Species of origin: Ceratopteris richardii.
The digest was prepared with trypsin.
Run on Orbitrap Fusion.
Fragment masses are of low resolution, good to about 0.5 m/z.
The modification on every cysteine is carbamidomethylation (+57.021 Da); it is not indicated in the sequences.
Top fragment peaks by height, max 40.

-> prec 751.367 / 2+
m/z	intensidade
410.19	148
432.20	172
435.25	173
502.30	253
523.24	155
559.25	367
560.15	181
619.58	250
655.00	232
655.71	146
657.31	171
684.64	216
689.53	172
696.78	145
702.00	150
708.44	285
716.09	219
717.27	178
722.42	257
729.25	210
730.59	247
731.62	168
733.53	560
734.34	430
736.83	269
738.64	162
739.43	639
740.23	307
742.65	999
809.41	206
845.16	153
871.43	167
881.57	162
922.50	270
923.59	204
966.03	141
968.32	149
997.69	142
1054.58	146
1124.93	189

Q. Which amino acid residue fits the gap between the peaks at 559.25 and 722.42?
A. Taking the difference yields 163.17, in agreement with tyrosine (Y), residue mass 163.06.

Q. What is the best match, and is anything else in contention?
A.
1. YTIAMLSYGPEEK	0.99

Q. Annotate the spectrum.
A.
* 502.30 = y4
* 559.25 = y5
* 560.15 = y5 isotope
* 619.58 = y11 2+
* 722.42 = y6
* 742.65 = prec-H2O 2+
* 809.41 = y7
* 922.50 = y8
* 923.59 = y8 isotope

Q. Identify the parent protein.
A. lactoylglutathione lyase (KP509_11G053000, A0A8T2TPW3), residues 97 to 109.